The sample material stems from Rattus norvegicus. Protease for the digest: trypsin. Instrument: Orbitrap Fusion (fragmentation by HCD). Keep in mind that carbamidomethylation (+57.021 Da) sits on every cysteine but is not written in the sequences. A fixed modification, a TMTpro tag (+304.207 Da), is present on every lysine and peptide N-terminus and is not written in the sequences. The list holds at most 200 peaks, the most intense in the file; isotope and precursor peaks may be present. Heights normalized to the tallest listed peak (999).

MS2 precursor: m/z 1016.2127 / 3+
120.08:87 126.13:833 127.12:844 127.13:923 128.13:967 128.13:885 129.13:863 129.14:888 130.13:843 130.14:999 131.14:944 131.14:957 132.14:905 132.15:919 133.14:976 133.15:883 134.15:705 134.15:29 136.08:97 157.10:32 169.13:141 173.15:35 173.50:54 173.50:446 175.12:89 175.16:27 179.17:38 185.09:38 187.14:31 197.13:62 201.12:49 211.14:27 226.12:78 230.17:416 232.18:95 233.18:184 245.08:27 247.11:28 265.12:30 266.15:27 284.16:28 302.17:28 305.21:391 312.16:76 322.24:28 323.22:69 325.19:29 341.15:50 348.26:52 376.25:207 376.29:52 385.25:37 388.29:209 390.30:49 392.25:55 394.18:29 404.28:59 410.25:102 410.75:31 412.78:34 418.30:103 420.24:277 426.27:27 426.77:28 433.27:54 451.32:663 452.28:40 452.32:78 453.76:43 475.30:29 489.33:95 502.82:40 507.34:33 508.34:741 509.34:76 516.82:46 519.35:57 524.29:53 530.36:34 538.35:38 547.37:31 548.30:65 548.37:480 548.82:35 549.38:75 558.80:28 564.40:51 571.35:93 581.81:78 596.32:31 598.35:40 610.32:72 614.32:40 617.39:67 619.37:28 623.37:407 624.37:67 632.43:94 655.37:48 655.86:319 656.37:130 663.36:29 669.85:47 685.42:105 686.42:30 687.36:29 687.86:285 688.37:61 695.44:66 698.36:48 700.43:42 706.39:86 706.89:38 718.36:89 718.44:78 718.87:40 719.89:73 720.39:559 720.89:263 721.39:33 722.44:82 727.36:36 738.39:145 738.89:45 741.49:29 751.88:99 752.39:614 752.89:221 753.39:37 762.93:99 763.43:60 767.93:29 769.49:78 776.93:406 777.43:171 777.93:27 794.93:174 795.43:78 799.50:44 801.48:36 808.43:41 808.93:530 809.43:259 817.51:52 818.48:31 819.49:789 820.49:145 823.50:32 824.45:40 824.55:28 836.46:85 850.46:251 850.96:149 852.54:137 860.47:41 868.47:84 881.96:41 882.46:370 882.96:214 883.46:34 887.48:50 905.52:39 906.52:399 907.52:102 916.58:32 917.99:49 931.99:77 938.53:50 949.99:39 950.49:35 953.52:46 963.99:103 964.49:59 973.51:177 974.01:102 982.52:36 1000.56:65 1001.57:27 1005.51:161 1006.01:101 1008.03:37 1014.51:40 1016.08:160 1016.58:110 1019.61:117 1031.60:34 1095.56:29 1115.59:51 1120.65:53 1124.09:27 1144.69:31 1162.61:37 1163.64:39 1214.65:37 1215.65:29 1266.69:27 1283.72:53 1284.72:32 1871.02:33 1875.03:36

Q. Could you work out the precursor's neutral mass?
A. It is 3045.616 Da, since (m/z − 1.00728) × 3 gives that value.

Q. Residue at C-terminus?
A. Lysine, i.e. K.

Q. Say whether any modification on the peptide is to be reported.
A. Yes, the following: oxidation on M4.

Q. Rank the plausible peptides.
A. DKPM(+15.99)YDEIFYTLSPVDGK
Confidence: almost certain

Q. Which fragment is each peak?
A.
  120.08 immonium F
  126.13 reporter
  127.12 reporter
  127.13 reporter
  128.13 reporter
  128.13 reporter
  129.13 reporter
  129.14 reporter
  130.13 reporter
  130.14 reporter
  131.14 reporter
  131.14 reporter
  132.14 reporter
  132.15 reporter
  133.14 reporter
  133.15 reporter
  134.15 reporter
  134.15 reporter
  136.08 immonium Y
  157.10 SP-28 internal
  169.13 PV-28 internal
  185.09 SP internal
  197.13 PV internal
  201.12 LS internal
  245.08 DE internal
  247.11 YT-18 internal
  265.12 YT internal
  266.15 SPV-18 internal
  284.16 SPV internal
  302.17 TLS internal
  305.21 cleaved tag
  312.16 PVD internal
  392.25 a1
  410.25 y5^2+
  410.75 y5^2+ iso1
  420.24 b1
  426.77 b2^2+
  451.32 y1
  452.32 y1 iso1
  453.76 y6^2+
  475.30 b3^2+
  508.34 y2
  509.34 y2 iso1
  530.36 KP internal
  548.82 b4^2+
  623.37 y3
  624.37 y3 iso1
  687.86 b6^2+
  688.37 b6^2+ iso1
  722.44 y4
  752.39 b7^2+
  752.89 b7^2+ iso1
  753.39 b7^2+ iso2
  801.48 y5-18
  808.93 b8^2+
  809.43 b8^2+ iso1
  819.49 y5
  820.49 y5 iso1
  824.55 a2
  852.54 b2
  882.46 b9^2+
  882.96 b9^2+ iso1
  883.46 b9^2+ iso2
  906.52 y6
  907.52 y6 iso1
  963.99 b10^2+
  964.49 b10^2+ iso1
  1005.51 b11-18^2+
  1006.01 b11-18^2+ iso1
  1014.51 b11^2+
  1019.61 y7
  1120.65 y8
  1266.69 y9-17
  1283.72 y9
  1284.72 y9 iso1